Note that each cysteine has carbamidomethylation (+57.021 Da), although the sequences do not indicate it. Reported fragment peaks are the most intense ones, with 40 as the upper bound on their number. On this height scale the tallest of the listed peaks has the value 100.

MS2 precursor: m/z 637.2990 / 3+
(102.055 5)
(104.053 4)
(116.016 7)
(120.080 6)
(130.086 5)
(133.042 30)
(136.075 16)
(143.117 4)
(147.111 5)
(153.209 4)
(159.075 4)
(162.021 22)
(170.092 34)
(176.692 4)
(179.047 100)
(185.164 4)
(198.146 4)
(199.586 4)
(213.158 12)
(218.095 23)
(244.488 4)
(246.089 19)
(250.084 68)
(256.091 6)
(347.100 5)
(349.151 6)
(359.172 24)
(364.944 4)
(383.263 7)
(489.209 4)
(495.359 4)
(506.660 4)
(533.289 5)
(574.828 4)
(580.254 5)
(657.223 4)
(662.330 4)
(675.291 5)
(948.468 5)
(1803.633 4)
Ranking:
1. NMITGTSQADCAVLVVAC	90%
Monoisotopic mass: 1908.8744 Da | Matched intensity: 63% | Observed mass: 1908.875 Da | Termini: one end was not made by the enzyme | Order taken from the database: N1-M2, T4-V15
Labelled peaks: 104.053 [imm(M)] | 133.042 [imm(C(cam))] | 159.075 [int TG] | 179.047 [y1] | 185.164 [int VL-28] | 213.158 [int VL] | 218.095 [a2] | 246.089 [b2] | 250.084 [y2] | 347.100 [int ADC] | 349.151 [y3] | 359.172 [b3] | 383.263 [int AVLV]

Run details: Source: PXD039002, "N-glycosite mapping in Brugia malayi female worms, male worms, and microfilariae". Organism of origin: Brugia malayi. Conditions of this sample: material: whole worms; time: adult female; treatment: PNGase F deglycosylation in 18O water; extract: total tryptic peptides (no enrichment). Peptides were generated by digestion with trypsin. Instrument and fragmentation method: Q Exactive, HCD.